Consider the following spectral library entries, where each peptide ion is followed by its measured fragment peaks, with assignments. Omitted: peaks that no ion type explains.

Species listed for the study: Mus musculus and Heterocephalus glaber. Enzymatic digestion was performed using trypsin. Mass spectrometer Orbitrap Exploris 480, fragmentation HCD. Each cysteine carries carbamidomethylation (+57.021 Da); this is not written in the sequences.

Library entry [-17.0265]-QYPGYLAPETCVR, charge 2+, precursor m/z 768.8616
mz=136.076; y=16.5; id=imm. Y
mz=155.082; y=14.5; id=internal PG
mz=175.120; y=9.9; id=y1
mz=227.104; y=4.3; id=internal PE
mz=318.145; y=20.1; id=internal YPG
mz=372.155; y=10.9; id=b3
mz=429.179; y=23.5; id=b4
mz=431.233; y=6.7; id=internal PGYL
mz=535.269; y=8.0; id=y4
mz=564.247; y=18.9; id=a5
mz=592.238; y=12.8; id=b5
mz=761.363; y=100.0; id=y6
mz=832.400; y=59.9; id=y7
mz=945.484; y=34.5; id=y8
mz=1165.573; y=9.4; id=y10
P(correct): 0.99

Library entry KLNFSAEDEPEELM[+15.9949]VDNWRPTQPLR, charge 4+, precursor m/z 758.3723
mz=120.081; y=6.6; id=imm. F
mz=175.119; y=17.3; id=y1
mz=181.099; y=4.5; id=internal PT-H2O
mz=199.108; y=29.6; id=internal PT
mz=217.083; y=5.8; id=internal ED-CO
mz=227.068; y=7.4; id=internal ED-H2O
mz=227.103; y=49.8; id=internal EP
mz=245.077; y=22.5; id=internal ED
mz=259.095; y=5.2; id=internal EE
mz=262.119; y=4.5; id=internal NF
mz=339.203; y=6.5; id=b3-NH3
mz=356.148; y=39.4; id=internal EPE
mz=356.230; y=7.9; id=b3
mz=368.231; y=7.4; id=y3-NH3
mz=385.257; y=9.1; id=y3
mz=434.262; y=5.9; id=y7^2+
mz=469.231; y=7.0; id=internal PEEL
mz=475.303; y=5.2; id=a4
mz=486.273; y=5.4; id=b4-NH3
mz=503.298; y=12.8; id=b4
mz=517.746; y=3.9; id=b9^2+
mz=527.300; y=12.7; id=y8^2+
mz=547.958; y=7.9; id=y13^3+
mz=572.317; y=4.7; id=b5-H2O
mz=573.309; y=5.1; id=b5-NH3
mz=575.813; y=4.1; id=y9-NH3^2+
mz=584.324; y=73.1; id=y9^2+
mz=590.328; y=9.3; id=b5
mz=641.838; y=55.2; id=y10^2+
mz=643.351; y=9.6; id=b6-H2O
mz=661.366; y=28.3; id=b6
mz=666.338; y=87.8; id=y16^3+
mz=691.371; y=81.1; id=y11^2+
mz=711.418; y=29.5; id=y6
mz=732.890; y=68.4; id=y12-CH4SO^2+
mz=762.412; y=4.8; id=a7
mz=764.890; y=88.9; id=y12^2+
mz=772.398; y=4.8; id=b7-H2O
mz=773.388; y=5.7; id=b7-NH3
mz=789.431; y=68.2; id=y13-CH4SO^2+
mz=790.417; y=48.1; id=b7
mz=821.431; y=66.0; id=y13^2+
mz=853.954; y=68.2; id=y14-CH4SO^2+
mz=876.944; y=14.6; id=y14-H2O^2+
mz=885.954; y=76.5; id=y14^2+
mz=887.437; y=20.5; id=b8-H2O
mz=905.439; y=81.4; id=b8
mz=918.476; y=46.6; id=y15-CH4SO^2+
mz=941.470; y=12.1; id=y15-H2O^2+
mz=950.474; y=54.8; id=y15^2+
mz=967.001; y=79.8; id=y16-CH4SO^2+
mz=990.492; y=10.7; id=y16-NH3^2+
mz=999.001; y=75.6; id=y16^2+
mz=1006.493; y=13.4; id=a9
mz=1016.469; y=14.3; id=b9-H2O
mz=1034.481; y=100.0; id=b9
mz=1054.525; y=4.9; id=y17-H2O^2+
mz=1167.630; y=5.0; id=y9
mz=1260.584; y=10.5; id=b11
mz=1265.640; y=4.9; id=y10-NH3
mz=1389.623; y=7.4; id=b12
P(correct): 0.99

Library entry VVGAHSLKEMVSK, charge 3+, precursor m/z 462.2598
mz=110.071; y=24.5; id=imm. H
mz=129.103; y=19.7; id=y1-H2O
mz=130.086; y=8.0; id=y1-NH3
mz=147.113; y=10.9; id=y1
mz=171.150; y=84.9; id=a2
mz=173.129; y=3.0; id=internal SL-CO
mz=199.145; y=16.3; id=b2
mz=201.123; y=2.0; id=internal SL
mz=207.089; y=1.8; id=internal HS-H2O
mz=209.104; y=1.7; id=internal AH
mz=216.135; y=7.3; id=y2-H2O
mz=225.099; y=4.2; id=internal HS
mz=234.145; y=37.0; id=y2
mz=256.164; y=1.8; id=b3
mz=266.126; y=16.7; id=internal GAH
mz=333.214; y=8.8; id=y3
mz=353.156; y=9.2; id=internal GAHS
mz=365.195; y=5.4; id=internal VGAH
mz=396.214; y=1.7; id=y11^3+
mz=429.236; y=4.5; id=y12^3+
mz=488.254; y=2.2; id=internal KEMV
mz=520.781; y=15.6; id=y9-H2O^2+
mz=529.788; y=35.8; id=y9^2+
mz=556.296; y=2.0; id=y10-H2O^2+
mz=565.304; y=8.6; id=y10^2+
mz=584.812; y=18.0; id=y11-H2O^2+
mz=593.298; y=11.5; id=y5
mz=593.817; y=100.0; id=y11^2+
mz=634.345; y=10.0; id=y12-H2O^2+
mz=643.351; y=50.6; id=y12^2+
mz=721.394; y=13.1; id=y6
mz=834.475; y=12.8; id=y7
mz=903.497; y=3.2; id=b9-H2O
mz=921.509; y=35.7; id=b9
mz=1052.559; y=6.5; id=b10
mz=1058.566; y=3.6; id=y9
P(correct): 0.99

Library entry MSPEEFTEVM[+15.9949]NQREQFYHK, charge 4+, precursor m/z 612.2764
mz=110.071; y=53.5; id=imm. H
mz=120.081; y=100.0; id=imm. F
mz=129.103; y=14.6; id=y1-H2O
mz=130.087; y=9.7; id=y1-NH3
mz=136.075; y=9.8; id=imm. Y
mz=147.113; y=17.4; id=y1
mz=157.098; y=9.4; id=internal SP-CO
mz=185.092; y=13.9; id=internal SP
mz=191.085; y=65.5; id=a2
mz=199.108; y=39.2; id=internal PE-CO
mz=219.081; y=43.3; id=b2
mz=227.103; y=62.1; id=internal PE
mz=231.097; y=12.2; id=internal TE
mz=266.161; y=16.8; id=y2-H2O
mz=284.171; y=48.4; id=y2
mz=314.138; y=12.2; id=internal SPE
mz=356.146; y=95.3; id=internal PEE
mz=443.181; y=15.6; id=internal SPEE
mz=445.175; y=8.1; id=b4
mz=447.236; y=20.2; id=y3
mz=499.238; y=8.1; id=y11^3+
mz=503.218; y=26.6; id=internal PEEF
mz=504.248; y=10.7; id=y7^2+
mz=556.206; y=7.9; id=b5-H2O
mz=568.291; y=15.5; id=y8^2+
mz=574.220; y=20.4; id=b5
mz=594.300; y=13.8; id=y4
mz=604.260; y=10.5; id=internal PEEFT
mz=616.798; y=8.3; id=y9-NH3^2+
mz=625.309; y=59.5; id=y9^2+
mz=666.825; y=45.6; id=y10-CH4SO^2+
mz=689.822; y=10.9; id=y10-H2O^2+
mz=690.314; y=15.2; id=y10-NH3^2+
mz=698.828; y=85.1; id=y10^2+
mz=703.267; y=8.8; id=b6-H2O
mz=716.359; y=40.3; id=y11-CH4SO^2+
mz=721.286; y=11.3; id=b6
mz=722.350; y=15.2; id=y5
mz=733.301; y=13.6; id=internal PEEFTE
mz=739.346; y=9.0; id=y11-H2O^2+
mz=739.841; y=11.2; id=y11-NH3^2+
mz=743.340; y=15.2; id=y17^3+
mz=748.363; y=51.2; id=y11^2+
mz=780.881; y=23.5; id=y12-CH4SO^2+
mz=781.382; y=26.7; id=y12-CH4SO^2+ iso1
mz=803.878; y=12.8; id=y12-H2O^2+
mz=804.381; y=28.5; id=y12-NH3^2+
mz=812.882; y=55.3; id=y12^2+
mz=831.411; y=36.4; id=y13-CH4SO^2+
mz=863.401; y=39.9; id=y13^2+
mz=927.933; y=9.5; id=y14-H2O^2+
mz=928.424; y=12.8; id=y14-NH3^2+
mz=936.935; y=18.0; id=y14^2+
mz=937.444; y=23.2; id=y14^2+ iso1
mz=969.464; y=15.4; id=y15-CH4SO^2+
mz=992.444; y=9.5; id=y15-H2O^2+
mz=992.954; y=17.8; id=y15-NH3^2+
mz=1001.462; y=22.8; id=y15^2+
mz=1001.961; y=33.0; id=y15^2+ iso1
mz=1057.479; y=17.5; id=y16-NH3^2+
mz=1065.987; y=21.6; id=y16^2+
P(correct): 0.99